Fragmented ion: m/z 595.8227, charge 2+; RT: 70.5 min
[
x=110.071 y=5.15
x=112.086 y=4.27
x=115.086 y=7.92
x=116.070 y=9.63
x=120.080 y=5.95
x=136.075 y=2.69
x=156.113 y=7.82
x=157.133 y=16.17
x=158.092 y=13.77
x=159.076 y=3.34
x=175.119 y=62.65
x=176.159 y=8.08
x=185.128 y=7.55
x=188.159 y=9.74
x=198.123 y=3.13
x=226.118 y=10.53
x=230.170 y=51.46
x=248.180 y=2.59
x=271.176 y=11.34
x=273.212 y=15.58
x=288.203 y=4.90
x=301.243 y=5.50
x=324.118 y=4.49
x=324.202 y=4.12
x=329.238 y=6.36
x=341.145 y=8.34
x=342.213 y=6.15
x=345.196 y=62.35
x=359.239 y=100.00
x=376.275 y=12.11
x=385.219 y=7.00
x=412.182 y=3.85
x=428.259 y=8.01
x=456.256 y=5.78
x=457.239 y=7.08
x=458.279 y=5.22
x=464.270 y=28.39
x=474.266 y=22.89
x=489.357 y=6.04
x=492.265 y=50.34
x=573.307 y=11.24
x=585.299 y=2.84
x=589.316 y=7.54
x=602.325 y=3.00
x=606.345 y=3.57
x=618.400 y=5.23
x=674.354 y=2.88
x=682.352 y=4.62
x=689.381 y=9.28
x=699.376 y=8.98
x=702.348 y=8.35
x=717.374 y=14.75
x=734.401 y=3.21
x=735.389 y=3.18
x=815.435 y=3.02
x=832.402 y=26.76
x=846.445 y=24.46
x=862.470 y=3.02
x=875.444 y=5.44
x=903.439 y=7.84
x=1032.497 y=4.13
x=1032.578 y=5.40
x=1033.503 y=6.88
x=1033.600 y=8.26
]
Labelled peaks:
Imm-R-NH3 112.09
Imm-F 120.08
AI-CO internal 157.13
y1-NH3 158.09
y1 175.12
AI internal 185.13
PQ-CO internal 198.12
PQ internal 226.12
tag ion 230.17
y2-NH3 271.18
y2 288.20
PQN[Deamidated] internal 341.15
y3-NH3 342.21
b1 345.20
y3 359.24
PQN[Deamidated]A internal 412.18
y4-H2O 456.26
y4-NH3 457.24
a2 464.27
y4 474.27
b2 492.27
y5-NH3 585.30
b3 589.32
y5 602.33
y6-NH3 682.35
a4 689.38
y6 699.38
b4 717.37
b5 832.40
y7 846.45
a6 875.44
b6 903.44
First choice: [TMT6plex]-DFPQN[Deamidated]AIR
ID confidence: 0.99
Modifications: a TMT 6/10/11-plex tag on the N-terminus and deamidation on N5; Elemental formula: C50[13C]4H84N13[15N]O16; Theoretical neutral mass: 1189.6294 Da; Mass error: +1.2 ppm; Explained intensity: 75%; Cleavages seen: 7 of 7; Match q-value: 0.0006; Protein match: Thioredoxin-related transmembrane protein 1 (TMX1, Q9H3N1); Protein positions: 260-267; Measured neutral mass: 1189.631 Da; Order taken from the database: none

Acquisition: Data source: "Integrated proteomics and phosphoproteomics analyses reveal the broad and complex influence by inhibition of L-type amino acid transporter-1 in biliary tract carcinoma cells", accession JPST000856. Material from Homo sapiens was analysed. Sample conditions: strain: KKU-100; material: biliary tract cancer cells; extract: whole proteome. Proteolytic enzyme: trypsin. Acquisition was done on Q Exactive.